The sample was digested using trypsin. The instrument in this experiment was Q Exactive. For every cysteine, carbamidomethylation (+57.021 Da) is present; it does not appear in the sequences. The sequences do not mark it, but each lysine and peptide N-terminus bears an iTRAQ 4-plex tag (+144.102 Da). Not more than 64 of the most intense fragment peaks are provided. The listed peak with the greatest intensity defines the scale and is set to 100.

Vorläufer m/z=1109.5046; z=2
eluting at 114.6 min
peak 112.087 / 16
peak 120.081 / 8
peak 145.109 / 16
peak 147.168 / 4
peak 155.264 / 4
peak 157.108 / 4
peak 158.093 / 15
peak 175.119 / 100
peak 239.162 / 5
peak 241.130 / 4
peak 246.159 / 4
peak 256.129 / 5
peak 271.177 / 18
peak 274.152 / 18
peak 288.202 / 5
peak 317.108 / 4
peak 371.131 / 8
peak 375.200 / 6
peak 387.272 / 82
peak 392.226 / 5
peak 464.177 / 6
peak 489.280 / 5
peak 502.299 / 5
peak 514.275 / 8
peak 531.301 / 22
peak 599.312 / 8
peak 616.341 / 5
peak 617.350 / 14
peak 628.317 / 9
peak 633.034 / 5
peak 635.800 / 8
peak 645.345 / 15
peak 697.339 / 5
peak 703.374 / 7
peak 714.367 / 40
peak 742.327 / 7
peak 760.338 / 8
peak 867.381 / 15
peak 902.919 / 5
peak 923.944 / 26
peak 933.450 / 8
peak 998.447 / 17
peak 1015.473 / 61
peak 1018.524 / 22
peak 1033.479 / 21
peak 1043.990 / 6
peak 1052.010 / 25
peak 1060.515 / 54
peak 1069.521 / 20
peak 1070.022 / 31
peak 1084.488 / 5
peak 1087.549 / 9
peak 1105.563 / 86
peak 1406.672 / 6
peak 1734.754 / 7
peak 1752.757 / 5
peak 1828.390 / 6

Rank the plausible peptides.
1. ETRNS[Phospho]WDSPAFSNDVIR [90%]
2. ETRNSWDS[Phospho]PAFSNDVIR [10%]
The peaks do not settle the modification site.

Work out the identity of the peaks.
112.087 immonium R-NH3
120.081 immonium F
145.109 whole tag
157.108 y1-H2O+
158.093 y1-NH3+
175.119 y1+
246.159 a1+
256.129 internal SPA
271.177 y2-NH3+
274.152 b1+
288.202 y2+
317.108 internal SND
375.200 b2+
387.272 y3+
464.177 internal FSND
502.299 y4+
514.275 b3-NH3+
531.301 b3+
599.312 y5-NH3+
616.341 y5+
617.350 a4+
628.317 b4-NH3+
635.800 b10-H3PO4++
645.345 b4+
703.374 y6+
714.367 b5-H3PO4+
867.381 b14-H3PO4++
923.944 y16-H3PO4++
1015.473 b7-H3PO4+
1018.524 y9+
1060.515 parent-H3PO4++
1087.549 y10-H2O+
1105.563 y10+
1406.672 y12+

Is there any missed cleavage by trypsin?
1: after R3.

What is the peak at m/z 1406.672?
You are looking at y12+ at m/z 1406.672, which corresponds to the last 12 residues (WDSPAFSNDVIR), charge 1+.